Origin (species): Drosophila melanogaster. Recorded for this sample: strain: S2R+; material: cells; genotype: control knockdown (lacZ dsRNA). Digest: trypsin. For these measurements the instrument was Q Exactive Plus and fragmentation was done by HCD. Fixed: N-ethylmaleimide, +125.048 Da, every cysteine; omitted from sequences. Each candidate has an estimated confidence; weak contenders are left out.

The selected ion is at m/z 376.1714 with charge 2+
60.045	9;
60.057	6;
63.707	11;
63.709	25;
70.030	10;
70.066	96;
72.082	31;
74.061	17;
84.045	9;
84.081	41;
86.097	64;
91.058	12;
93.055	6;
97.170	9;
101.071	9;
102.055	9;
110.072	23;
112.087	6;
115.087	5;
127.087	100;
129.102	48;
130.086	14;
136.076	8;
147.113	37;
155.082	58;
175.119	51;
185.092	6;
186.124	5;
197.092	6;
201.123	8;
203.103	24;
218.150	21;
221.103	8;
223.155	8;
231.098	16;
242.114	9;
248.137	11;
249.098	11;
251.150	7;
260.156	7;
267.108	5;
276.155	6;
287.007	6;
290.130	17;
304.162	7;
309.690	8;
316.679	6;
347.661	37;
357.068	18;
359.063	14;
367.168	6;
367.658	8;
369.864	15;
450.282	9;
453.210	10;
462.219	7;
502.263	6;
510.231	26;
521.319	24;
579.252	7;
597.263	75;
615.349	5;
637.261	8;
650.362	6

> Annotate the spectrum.
175.119 = y1 +R, 453.210 = y3 +YD, 510.231 = y4 +G, 597.263 = y5 +S, 347.661 = y6²⁺ +P, 155.082 = b2 +GP, 242.114 = b3 +S, 579.252 = y5-H2O, 290.130 = y5-H2O²⁺, 127.087 = a2, 367.168 = parent-H2O²⁺, 367.658 = parent-NH3²⁺, 185.092 = PS internal, 60.045 = imm S, 70.066 = imm P, 112.087 = imm R-NH3, 136.076 = imm Y

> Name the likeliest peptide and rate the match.
GPSGYDR
Assignment confidence: secure
Other possibilities: none

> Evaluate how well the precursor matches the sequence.
The mass error is -1.9 ppm, as the calculated m/z is 376.1721.

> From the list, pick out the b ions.
b2 and b3.

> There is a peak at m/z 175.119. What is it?
The peak at m/z 175.119 is assigned to y1, which represents the last residue (R), charge 1+.

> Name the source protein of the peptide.
dolichyl-diphosphooligosaccharide--protein glycotransferase (Stt3B, Q7KN63), residues 709 to 715.